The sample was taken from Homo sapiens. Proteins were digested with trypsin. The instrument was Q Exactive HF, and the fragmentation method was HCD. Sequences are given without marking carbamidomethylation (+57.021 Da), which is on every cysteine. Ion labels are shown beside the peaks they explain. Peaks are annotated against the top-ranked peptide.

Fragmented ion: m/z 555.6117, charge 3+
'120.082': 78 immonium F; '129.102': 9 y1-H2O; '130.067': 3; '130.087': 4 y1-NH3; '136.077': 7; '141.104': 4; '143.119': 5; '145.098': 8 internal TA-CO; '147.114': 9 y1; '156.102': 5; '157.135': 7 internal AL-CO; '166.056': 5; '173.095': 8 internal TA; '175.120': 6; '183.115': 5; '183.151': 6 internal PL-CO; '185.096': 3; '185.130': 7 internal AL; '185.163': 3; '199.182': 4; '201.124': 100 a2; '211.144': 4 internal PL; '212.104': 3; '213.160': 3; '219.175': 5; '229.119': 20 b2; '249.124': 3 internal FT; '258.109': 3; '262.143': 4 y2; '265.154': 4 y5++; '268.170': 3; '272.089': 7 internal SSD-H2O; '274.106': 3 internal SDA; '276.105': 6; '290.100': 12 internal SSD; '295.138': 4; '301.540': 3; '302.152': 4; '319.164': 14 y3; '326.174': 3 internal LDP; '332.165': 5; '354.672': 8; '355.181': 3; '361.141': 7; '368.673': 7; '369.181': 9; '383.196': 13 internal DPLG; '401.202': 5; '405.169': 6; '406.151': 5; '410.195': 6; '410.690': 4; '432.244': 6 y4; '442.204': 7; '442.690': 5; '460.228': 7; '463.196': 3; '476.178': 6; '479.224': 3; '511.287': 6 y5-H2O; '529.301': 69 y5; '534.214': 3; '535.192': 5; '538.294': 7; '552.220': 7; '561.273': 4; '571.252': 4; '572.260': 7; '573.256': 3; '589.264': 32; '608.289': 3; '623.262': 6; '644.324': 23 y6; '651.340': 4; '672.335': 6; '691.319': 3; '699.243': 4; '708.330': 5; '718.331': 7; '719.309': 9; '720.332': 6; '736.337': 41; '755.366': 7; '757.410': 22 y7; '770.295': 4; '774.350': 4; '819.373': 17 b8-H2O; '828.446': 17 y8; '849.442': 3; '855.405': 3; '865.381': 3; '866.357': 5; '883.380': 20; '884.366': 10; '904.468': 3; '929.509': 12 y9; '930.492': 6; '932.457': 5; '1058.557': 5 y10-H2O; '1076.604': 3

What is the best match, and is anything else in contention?
DISSDAFTALDPLGDK (confident)

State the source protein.
Disabled homolog 2 (DAB2, P98082), residues 631 to 646.

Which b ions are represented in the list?
b2.